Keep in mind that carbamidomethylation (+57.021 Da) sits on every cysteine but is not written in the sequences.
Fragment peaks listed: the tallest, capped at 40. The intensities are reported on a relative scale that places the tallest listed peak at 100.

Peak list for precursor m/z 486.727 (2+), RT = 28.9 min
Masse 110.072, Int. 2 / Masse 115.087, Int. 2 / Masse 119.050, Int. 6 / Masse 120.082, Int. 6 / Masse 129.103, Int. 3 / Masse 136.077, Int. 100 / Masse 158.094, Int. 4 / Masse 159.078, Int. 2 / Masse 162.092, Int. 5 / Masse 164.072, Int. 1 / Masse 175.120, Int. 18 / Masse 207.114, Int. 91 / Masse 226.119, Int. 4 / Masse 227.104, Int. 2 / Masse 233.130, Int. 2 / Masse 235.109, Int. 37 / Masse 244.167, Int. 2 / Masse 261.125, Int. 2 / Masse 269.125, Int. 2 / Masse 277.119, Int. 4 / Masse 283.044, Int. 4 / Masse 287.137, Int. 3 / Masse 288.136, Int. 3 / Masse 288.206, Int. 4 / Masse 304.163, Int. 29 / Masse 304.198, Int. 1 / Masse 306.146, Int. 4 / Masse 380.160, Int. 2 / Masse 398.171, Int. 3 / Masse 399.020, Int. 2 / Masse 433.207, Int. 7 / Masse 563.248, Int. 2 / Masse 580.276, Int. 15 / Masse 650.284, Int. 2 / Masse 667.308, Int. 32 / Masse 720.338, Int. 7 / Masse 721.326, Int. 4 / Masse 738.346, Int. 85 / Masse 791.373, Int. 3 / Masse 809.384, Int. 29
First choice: YAASFEER (prob. 0.99)
Mods: none; Species: Homo sapiens; Observed mass: 971.439 Da; Residues the ladder does not order: none
Fragment assignments: immonium Y 136.077, a2 207.114, y6 738.346, b2 235.109, y5 667.308, y7 809.384, y2 304.163, y1 175.120, y4 580.276, y6-H2O 720.338, y3 433.207, immonium F 120.082, y1-NH3 158.094, b3 306.146, int FE 277.119, y2-NH3 287.137, b3-H2O 288.136, y7-H2O 791.373, y5-NH3 650.284, y4-NH3 563.248, int AS 159.078

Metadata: Origin (species): Homo sapiens. MS2 fragmentation method: HCD.